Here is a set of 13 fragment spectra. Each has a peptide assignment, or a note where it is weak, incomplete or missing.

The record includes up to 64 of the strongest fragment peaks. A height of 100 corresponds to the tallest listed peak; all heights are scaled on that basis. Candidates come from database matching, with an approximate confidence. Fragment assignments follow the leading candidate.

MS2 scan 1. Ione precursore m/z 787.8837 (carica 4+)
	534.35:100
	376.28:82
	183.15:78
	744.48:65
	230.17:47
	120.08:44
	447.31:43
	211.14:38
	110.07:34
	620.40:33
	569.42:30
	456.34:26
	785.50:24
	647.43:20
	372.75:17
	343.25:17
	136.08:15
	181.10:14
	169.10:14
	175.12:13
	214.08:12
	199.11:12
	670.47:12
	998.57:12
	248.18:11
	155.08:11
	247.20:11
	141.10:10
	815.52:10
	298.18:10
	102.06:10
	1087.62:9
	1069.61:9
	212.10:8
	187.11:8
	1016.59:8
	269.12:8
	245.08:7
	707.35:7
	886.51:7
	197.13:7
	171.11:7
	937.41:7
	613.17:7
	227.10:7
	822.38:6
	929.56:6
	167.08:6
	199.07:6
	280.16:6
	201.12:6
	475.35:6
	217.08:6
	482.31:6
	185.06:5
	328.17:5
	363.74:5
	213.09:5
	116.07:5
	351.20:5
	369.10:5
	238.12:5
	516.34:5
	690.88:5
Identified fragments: no ion series assigned
Hits: no confident match

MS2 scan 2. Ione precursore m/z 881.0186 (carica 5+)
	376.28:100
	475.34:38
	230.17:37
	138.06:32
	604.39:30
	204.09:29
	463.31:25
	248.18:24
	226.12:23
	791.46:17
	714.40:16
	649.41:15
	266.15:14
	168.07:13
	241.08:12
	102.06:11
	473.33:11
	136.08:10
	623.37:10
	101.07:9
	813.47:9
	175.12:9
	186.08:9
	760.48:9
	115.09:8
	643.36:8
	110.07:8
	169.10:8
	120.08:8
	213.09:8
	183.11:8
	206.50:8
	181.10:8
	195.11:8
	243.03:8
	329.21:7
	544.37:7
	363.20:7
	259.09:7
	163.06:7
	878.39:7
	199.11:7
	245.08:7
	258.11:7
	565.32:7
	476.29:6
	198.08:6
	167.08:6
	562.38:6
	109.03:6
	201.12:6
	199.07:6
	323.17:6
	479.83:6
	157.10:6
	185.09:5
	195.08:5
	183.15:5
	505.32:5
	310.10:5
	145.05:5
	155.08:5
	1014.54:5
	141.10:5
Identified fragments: no ion series assigned
Hits: no reliable match

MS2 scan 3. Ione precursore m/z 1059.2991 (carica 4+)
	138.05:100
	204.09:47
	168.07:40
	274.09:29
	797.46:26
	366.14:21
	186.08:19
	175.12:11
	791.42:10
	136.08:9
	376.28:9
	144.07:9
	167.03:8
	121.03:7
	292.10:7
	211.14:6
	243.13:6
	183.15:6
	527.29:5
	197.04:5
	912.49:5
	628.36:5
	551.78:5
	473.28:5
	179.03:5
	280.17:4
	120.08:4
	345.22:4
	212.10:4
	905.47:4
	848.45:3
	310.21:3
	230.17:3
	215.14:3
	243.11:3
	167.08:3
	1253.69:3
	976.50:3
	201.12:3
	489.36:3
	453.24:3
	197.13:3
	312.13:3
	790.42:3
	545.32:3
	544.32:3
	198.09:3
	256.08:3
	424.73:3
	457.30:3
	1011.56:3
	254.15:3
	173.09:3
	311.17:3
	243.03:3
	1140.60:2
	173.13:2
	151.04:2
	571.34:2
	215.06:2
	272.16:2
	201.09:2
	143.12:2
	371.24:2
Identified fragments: no ion series assigned
Hits: no reliable match

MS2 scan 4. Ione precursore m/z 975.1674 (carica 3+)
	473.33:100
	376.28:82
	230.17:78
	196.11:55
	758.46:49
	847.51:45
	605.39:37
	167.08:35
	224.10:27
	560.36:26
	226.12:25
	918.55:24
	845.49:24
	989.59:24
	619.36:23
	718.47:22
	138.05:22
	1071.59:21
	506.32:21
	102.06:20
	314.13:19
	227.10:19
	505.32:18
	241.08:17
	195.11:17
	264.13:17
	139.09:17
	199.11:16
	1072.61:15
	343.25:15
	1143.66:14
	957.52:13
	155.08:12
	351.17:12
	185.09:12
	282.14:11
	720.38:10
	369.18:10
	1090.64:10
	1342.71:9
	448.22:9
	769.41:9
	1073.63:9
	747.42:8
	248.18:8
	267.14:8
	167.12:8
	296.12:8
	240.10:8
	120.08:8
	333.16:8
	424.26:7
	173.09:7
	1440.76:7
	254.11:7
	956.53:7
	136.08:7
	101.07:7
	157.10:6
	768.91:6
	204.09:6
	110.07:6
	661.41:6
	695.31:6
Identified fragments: no ion series assigned
Hits: unidentified

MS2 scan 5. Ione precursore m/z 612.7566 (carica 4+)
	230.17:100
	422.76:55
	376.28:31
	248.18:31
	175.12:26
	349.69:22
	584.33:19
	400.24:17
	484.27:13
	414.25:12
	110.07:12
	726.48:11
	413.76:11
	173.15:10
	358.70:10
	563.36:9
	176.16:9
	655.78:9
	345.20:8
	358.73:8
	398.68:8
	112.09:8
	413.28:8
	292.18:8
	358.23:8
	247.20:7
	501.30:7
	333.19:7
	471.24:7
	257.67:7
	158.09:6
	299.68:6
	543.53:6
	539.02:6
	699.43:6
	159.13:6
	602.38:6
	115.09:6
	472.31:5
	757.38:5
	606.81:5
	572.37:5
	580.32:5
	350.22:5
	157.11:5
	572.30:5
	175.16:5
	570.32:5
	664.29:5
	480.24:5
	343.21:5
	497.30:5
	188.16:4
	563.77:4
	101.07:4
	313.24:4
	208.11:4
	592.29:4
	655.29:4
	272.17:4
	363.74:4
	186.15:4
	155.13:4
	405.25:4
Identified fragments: no ion series assigned
Hits: no peptide assigned

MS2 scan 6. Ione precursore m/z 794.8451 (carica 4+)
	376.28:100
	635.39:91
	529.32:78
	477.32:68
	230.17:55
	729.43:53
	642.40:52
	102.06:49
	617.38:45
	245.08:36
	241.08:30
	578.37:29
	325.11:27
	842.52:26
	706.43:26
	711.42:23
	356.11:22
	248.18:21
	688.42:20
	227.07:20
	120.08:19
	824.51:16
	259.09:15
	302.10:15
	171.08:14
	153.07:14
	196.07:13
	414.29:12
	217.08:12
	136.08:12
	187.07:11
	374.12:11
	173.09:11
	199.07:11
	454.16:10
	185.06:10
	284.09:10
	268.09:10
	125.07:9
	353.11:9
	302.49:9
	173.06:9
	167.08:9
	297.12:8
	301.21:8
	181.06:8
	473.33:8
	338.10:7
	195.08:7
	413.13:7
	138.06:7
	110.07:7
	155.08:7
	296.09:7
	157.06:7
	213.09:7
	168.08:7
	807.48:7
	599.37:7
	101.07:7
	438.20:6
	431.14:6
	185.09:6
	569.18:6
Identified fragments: no ion series assigned
Hits: no reliable match

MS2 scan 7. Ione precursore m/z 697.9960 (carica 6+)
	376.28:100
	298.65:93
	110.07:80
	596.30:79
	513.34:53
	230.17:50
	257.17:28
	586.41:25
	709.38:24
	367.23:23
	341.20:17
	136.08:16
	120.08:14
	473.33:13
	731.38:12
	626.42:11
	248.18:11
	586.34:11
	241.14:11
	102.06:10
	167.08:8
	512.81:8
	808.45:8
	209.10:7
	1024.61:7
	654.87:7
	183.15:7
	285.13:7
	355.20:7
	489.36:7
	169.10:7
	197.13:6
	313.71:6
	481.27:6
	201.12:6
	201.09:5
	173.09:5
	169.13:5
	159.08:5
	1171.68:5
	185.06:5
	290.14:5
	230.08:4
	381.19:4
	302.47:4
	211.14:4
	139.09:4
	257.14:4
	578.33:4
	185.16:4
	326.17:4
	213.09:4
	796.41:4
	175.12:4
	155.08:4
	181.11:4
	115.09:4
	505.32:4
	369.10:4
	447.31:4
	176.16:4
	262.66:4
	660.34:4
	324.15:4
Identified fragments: no ion series assigned
Hits: unknown

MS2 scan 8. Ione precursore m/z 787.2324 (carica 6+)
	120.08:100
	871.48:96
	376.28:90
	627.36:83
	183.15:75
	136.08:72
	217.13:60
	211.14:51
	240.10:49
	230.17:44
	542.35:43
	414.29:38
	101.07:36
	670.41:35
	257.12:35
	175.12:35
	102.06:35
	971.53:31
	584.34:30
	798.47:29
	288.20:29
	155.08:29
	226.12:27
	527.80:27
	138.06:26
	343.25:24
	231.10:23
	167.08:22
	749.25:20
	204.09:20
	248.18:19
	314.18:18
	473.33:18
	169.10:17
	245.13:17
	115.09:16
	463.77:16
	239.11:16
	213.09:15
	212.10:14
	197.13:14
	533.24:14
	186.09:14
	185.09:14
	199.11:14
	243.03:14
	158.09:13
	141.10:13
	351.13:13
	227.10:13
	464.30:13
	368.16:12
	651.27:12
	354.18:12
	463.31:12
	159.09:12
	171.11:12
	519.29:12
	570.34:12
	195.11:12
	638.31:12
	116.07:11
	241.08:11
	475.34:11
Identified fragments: no ion series assigned
Hits: no reliable match

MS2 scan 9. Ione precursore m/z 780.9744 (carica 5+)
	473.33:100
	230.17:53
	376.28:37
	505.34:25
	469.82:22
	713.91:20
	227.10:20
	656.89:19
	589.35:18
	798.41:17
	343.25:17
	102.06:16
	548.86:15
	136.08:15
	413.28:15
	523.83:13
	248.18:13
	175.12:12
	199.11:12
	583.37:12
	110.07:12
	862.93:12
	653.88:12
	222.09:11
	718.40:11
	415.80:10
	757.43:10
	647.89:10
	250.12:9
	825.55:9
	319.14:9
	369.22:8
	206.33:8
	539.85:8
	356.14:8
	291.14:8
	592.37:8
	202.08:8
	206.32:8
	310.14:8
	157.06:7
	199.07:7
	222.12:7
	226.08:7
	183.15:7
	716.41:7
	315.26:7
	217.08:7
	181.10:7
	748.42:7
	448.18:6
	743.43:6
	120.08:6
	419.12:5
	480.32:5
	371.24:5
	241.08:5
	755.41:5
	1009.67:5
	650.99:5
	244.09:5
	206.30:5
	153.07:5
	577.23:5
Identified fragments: no ion series assigned
Hits: unidentified

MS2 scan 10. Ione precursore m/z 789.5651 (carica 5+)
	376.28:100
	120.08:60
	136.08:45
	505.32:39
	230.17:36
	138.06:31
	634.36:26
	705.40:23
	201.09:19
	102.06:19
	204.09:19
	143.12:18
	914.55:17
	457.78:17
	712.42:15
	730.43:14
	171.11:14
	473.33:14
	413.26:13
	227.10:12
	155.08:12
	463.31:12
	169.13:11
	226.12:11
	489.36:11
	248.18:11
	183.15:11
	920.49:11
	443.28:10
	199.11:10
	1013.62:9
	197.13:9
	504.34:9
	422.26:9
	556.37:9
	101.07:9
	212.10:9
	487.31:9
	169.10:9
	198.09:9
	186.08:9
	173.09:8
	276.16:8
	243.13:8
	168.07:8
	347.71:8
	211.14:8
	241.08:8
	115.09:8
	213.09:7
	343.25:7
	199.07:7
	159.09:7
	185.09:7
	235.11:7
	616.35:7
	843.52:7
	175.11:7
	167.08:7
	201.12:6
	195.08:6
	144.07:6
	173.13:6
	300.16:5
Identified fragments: no ion series assigned
Hits: no peptide assigned

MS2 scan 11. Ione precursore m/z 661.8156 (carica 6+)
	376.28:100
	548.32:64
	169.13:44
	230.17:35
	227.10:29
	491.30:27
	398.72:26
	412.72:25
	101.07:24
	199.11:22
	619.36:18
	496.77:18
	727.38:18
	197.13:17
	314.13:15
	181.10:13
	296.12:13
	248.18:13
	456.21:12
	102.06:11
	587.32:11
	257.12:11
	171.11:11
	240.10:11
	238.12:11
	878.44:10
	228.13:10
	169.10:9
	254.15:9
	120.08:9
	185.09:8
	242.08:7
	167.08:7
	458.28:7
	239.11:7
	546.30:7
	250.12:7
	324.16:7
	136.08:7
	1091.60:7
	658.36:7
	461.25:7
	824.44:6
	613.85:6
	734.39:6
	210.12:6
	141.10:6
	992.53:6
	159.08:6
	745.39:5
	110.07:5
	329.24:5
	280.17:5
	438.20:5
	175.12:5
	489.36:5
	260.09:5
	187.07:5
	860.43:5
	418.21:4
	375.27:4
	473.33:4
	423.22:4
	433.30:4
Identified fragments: no ion series assigned
Hits: no peptide assigned

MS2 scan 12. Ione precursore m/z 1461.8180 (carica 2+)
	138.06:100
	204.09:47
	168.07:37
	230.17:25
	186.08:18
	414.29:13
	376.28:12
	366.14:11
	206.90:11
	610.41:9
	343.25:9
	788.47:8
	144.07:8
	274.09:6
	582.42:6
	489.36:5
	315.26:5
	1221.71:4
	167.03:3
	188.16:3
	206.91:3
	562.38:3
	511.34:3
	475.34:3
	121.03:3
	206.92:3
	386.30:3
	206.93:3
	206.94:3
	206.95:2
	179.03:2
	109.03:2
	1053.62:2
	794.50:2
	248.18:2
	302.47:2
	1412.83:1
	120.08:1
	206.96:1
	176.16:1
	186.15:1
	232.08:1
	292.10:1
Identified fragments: tag ion = 230.17, a1 = 315.26, b1 = 343.25, y1 = 376.28, a2 = 386.30, b2 = 414.29, y2 = 475.34, b3 = 511.34, y3 = 562.38, a4 = 582.42, b4 = 610.41, y5 = 788.47, b6 = 794.50, y8-H3PO4 = 1053.62, y10-H3PO4 = 1221.71
Hits:
1. [TMT6plex]-LAPVPSPEPQK[TMT6plex]PAPVS[Phospho]PESVK[TMT6plex] picked at isotope +1 [fairly high]
Organism: Homo sapiens | Stretches of unproven order: P5-S6, P7-S16, P17-E18

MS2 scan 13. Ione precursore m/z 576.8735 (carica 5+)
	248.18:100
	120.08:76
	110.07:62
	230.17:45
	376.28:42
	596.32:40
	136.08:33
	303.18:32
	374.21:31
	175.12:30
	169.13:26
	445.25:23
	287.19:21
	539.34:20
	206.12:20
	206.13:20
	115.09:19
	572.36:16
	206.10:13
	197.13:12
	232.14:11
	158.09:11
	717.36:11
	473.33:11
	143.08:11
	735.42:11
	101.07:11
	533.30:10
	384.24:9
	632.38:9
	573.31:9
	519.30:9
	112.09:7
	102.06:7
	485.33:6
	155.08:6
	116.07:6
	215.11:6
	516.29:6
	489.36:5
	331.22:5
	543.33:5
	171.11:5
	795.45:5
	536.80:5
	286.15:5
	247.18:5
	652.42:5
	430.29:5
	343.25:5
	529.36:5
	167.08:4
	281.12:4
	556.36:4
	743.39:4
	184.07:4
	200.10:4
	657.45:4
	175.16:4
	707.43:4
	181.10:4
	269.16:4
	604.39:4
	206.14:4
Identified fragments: no ion series assigned
Hits: no peptide assigned

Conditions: The sample analysed here came from Homo sapiens. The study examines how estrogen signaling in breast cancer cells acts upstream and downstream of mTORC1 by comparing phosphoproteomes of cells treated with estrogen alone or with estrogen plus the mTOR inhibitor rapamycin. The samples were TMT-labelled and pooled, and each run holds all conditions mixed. Mass spectrometer: Q Exactive.